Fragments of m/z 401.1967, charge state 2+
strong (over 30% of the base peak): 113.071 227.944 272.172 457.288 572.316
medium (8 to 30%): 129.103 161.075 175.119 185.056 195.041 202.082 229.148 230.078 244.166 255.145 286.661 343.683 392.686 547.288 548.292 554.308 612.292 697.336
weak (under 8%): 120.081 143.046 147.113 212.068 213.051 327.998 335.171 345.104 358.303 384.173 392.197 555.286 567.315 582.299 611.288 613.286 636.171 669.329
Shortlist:
* DNDGKPR [98%]
Modifications: none | Formula: C31H52N12O13 | Error: +1.5 ppm | Residues whose order the peaks leave open: G4-K5
Identified fragments:
mz,ion
175.119,y1+
272.172,y2+
457.288,y4+
229.148,y4++
572.316,y5+
286.661,y5++
343.683,y6++
230.078,b2+
345.104,b3+
255.145,y2-NH3+
554.308,y5-H2O+
555.286,y5-NH3+
669.329,y6-NH3+
335.171,y6-NH3++
212.068,b2-H2O+
213.051,b2-NH3+
202.082,a2+
392.686,parent-NH3++

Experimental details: Organisms in this study: Mus musculus and Heterocephalus glaber. Recorded for this sample: extract: in-gel tryptic digest. Digestion enzyme: trypsin. The spectra come from Orbitrap Exploris 480, and fragmentation was by HCD.